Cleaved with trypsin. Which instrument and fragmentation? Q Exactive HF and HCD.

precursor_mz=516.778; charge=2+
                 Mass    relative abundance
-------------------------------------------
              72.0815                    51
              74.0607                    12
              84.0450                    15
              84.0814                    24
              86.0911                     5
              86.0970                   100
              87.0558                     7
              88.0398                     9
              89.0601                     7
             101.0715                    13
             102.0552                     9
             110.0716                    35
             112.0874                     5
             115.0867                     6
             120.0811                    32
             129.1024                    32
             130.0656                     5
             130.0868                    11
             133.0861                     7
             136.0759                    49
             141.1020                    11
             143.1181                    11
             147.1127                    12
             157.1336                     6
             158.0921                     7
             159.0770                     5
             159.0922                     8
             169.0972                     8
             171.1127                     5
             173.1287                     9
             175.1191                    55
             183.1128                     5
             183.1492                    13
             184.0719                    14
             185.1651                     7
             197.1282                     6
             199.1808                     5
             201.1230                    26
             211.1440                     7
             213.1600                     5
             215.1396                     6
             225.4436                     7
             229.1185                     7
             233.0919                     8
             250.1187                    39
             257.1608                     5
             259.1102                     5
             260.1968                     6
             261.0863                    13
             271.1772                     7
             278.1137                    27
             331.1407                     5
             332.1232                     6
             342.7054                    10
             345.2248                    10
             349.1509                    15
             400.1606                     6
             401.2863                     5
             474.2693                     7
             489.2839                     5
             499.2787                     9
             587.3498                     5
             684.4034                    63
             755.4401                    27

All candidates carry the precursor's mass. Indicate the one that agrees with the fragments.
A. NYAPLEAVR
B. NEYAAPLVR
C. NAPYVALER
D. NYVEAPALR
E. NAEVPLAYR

A fits best. b and y ions matched to peaks: 9 for A, 1 for B, 2 for C, 3 for D and 1 for E.

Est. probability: 99%
Peak labels:
| m/z | ion |
|---|---|
| 175.1191 | y(1) +R |
| 345.2248 | y(3) +AV |
| 474.2693 | y(4) +E |
| 587.3498 | y(5) +L |
| 684.4034 | y(6) +P |
| 342.7054 | y(6)(2+) |
| 755.4401 | y(7) +A |
| 278.1137 | b(2) +NY |
| 349.1509 | b(3) +A |
| 158.0921 | y(1)-NH3 |
| 257.1608 | y(2)-NH3 |
| 261.0863 | b(2)-NH3 |
| 331.1407 | b(3)-H2O |
| 332.1232 | b(3)-NH3 |
| 87.0558 | a(1) |
| 250.1187 | a(2) |
| 141.1020 | int(AP-CO) |
| 143.1181 | int(AV-CO) |
| 169.0972 | int(AP) |
| 171.1127 | int(AV) |
| 183.1492 | int(PL-CO) |
| 211.1440 | int(PL) |
| 72.0815 | imm. V |
| 84.0450 | imm. E-H2O |
| 86.0970 | imm. L/I |
| 102.0552 | imm. E |
| 112.0874 | imm. R-NH3 |
| 136.0759 | imm. Y |